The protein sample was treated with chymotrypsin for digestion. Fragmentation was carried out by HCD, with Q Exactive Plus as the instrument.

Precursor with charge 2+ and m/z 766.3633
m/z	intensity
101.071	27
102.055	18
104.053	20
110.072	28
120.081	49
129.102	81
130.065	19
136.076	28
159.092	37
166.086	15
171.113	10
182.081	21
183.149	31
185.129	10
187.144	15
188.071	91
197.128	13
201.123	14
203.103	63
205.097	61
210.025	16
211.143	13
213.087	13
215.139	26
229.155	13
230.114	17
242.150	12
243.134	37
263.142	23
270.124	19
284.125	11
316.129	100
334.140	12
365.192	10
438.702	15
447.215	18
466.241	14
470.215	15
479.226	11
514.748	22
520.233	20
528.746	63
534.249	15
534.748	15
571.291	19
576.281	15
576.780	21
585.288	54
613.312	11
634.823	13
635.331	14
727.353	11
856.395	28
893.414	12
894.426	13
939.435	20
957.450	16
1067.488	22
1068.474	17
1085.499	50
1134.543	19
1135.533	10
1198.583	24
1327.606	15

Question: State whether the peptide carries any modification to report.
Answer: Modifications to report: none.

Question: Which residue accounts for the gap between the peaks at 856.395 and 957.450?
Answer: It works out to 101.055, which fits threonine (T) (residue mass 101.048).

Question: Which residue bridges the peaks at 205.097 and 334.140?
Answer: It works out to 129.043, which fits glutamate (E) (residue mass 129.043).

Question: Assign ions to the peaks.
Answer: 101.071 imm. Q, 102.055 imm. E, 110.072 imm. H, 120.081 imm. F, 159.092 imm. W, 205.097 y1, 316.129 y2-H2O, 334.140 y2, 365.192 b3, 466.241 b4, 470.215 b8-H2O^2+, 479.226 b8^2+, 534.249 b9-H2O^2+, 534.748 b9-NH3^2+, 613.312 b5, 727.353 b6, 856.395 b7, 939.435 b8-H2O, 957.450 b8, 1067.488 b9-H2O, 1068.474 b9-NH3, 1085.499 b9, 1198.583 b10

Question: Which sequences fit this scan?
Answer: {"LNHTFNETQIEW": "99%"}

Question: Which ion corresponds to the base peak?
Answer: The annotation at m/z 316.129 is y2-H2O, which stands for the last 2 residues (EW), charge 1+ after loss of water.

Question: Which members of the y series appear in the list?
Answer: y1 and y2.

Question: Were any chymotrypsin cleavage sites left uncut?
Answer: After L1 and F5; 2 in total.